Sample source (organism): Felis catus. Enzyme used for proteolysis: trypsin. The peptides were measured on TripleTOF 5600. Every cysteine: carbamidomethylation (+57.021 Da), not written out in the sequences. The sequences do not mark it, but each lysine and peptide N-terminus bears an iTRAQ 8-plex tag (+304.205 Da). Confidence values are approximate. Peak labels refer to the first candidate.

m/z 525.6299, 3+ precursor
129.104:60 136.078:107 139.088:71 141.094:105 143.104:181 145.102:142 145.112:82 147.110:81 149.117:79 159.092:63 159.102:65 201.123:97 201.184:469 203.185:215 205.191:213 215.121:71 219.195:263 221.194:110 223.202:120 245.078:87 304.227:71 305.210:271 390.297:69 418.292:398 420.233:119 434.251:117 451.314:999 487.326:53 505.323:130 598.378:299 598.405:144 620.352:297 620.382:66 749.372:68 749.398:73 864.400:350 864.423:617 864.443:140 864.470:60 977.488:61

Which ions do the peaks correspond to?
ion	m/z
y1	451.31
y2	598.38
b1	418.29
b2	505.32
b3	620.35
b4	749.40
b5	864.42
b6	977.49
a1	390.30
whole tag	305.21

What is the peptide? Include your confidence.
1. LSDEDLFK | 99%

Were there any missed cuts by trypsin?
None present.

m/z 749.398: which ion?
Assignment for m/z 749.398: b4, i.e. the first 4 residues (LSDE), charge 1+.

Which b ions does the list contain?
b1, b2, b3, b4, b5 and b6.

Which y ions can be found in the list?
y1 and y2.